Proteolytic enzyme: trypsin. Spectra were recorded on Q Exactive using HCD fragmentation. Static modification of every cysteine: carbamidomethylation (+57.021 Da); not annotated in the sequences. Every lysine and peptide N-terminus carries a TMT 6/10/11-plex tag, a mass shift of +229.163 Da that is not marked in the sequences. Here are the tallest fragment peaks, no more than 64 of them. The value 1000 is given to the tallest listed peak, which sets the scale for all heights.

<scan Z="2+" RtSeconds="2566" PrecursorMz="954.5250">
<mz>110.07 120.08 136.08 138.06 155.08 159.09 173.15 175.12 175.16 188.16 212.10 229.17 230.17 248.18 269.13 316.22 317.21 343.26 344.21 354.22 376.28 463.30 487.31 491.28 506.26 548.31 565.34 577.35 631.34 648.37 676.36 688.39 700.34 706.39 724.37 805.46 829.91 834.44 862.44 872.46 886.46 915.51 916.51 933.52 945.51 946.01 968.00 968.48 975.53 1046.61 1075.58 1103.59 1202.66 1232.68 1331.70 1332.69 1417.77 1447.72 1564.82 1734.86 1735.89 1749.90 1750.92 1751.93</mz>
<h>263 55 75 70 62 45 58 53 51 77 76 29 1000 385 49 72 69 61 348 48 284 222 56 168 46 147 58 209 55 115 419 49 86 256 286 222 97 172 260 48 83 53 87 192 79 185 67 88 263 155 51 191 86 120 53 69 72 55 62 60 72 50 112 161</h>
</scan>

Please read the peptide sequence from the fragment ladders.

Precursor m/z = 954.5250, charge = 2+, neutral mass = 1907.035 Da.

y series, reading in from the C-terminus, initial value water plus a proton (19.018):
y1 376.28: +357.26 = K(+229.16)
y3 577.35: +201.07 = tentatively N + S, order unknown
y4 706.39: +129.04 = E
y5 805.46: +99.07 = V
y6 933.52: +128.06 = Q
y7 1046.61: +113.09 = L/I
y8 1232.68: +186.07 = W
y10 1417.77: +185.09 = tentatively A + N, or G + Q, order unknown
y11 1564.82: +147.05 = F
Spacing between the final y ion and MH+: 343.22 = N with the terminal +229.16

b ladder, starting at 1.007 for a proton, read from the N-terminus:
b1 344.21: +343.20 = N with the terminal +229.16
b2 491.28: +147.07 = F
b3 548.31: +57.03 = G
b4 676.36: +128.05 = Q
b5 862.44: +186.08 = W
b6 975.53: +113.09 = L/I
b7 1103.59: +128.06 = Q
b8 1202.66: +99.07 = V
b9 1331.70: +129.04 = E
MH+ - H2O - last b ion: 558.33 = residues not identified by this step

Putting the steps together: NFGQWLQVE[201.07]K. This is not a full sequence. L stands for leucine or isoleucine, which have the same mass.

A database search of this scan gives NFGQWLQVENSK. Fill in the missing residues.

The gap of 201.07 is NS, calculated 201.075.
Its calculated mass is 1907.031 Da, and the precursor gives 1907.035.

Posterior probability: 0.99
Fragment assignments:
* 120.08 = immonium F
* 159.09 = immonium W
* 230.17 = cleaved tag
* 316.22 = a1
* 344.21 = b1
* 376.28 = y1
* 491.28 = b2
* 548.31 = b3
* 577.35 = y3
* 648.37 = a4
* 676.36 = b4
* 688.39 = y4-H2O
* 706.39 = y4
* 805.46 = y5
* 834.44 = a5
* 862.44 = b5
* 915.51 = y6-H2O
* 916.51 = y6-NH3
* 933.52 = y6
* 945.51 = precursor-H2O^2
* 946.01 = precursor-NH3^2
* 975.53 = b6
* 1046.61 = y7
* 1103.59 = b7
* 1202.66 = b8
* 1232.68 = y8
* 1331.70 = b9
* 1332.69 = b9 M+1
* 1417.77 = y10
* 1564.82 = y11